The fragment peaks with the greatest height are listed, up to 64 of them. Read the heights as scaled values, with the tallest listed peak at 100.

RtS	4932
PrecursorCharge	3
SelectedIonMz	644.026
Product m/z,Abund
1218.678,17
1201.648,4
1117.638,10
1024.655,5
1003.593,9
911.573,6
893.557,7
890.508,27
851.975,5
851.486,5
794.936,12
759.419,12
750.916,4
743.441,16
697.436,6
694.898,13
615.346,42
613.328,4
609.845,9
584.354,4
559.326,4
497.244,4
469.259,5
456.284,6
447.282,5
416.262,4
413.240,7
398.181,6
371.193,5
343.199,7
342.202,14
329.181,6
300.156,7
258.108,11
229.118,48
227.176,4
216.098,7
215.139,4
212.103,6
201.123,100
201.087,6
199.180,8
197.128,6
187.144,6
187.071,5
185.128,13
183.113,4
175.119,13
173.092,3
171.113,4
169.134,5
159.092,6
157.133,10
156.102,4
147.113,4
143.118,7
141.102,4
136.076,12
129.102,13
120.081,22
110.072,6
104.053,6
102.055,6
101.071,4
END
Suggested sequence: DILAEGITNLFKPTIER, probability 0.99
PTMs: none; Molecular formula: C87H144N22O27; Calculated monoisotopic mass: 1929.0571 Da; Matched intensity: 77%; Cleavages seen: 11 of 16; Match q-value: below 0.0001; Taxon: Drosophila melanogaster; Order taken from the database: D1-I2, G6-I7, P13-E16
Marked peaks:
  175.119 y1
  615.346 y5
  743.441 y6
  890.508 y7
  1003.593 y8
  1117.638 y9
  559.326 y9++
  1218.678 y10
  609.845 y10++
  694.898 y12++
  759.419 y13++
  794.936 y14++
  851.486 y15++
  229.118 b2
  342.202 b3
  413.240 b4
  1201.648 y10-NH3
  201.123 a2
  143.118 internal GI-CO
  157.133 internal LA-CO
  171.113 internal GI
  173.092 internal AE-CO
  185.128 internal LA
  187.071 internal EG
  187.144 internal IT-CO
  197.128 internal IT-H2O
  199.180 internal IL-CO
  201.087 internal AE
  215.139 internal IT
  216.098 internal TN
  227.176 internal IL
  258.108 internal AEG
  300.156 internal EGI
  329.181 internal ITN
  371.193 internal LAEG
  102.055 imm(E)
  120.081 imm(F)

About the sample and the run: Taxonomy: Drosophila melanogaster. Digestion enzyme: trypsin. Acquisition: HCD on Q Exactive.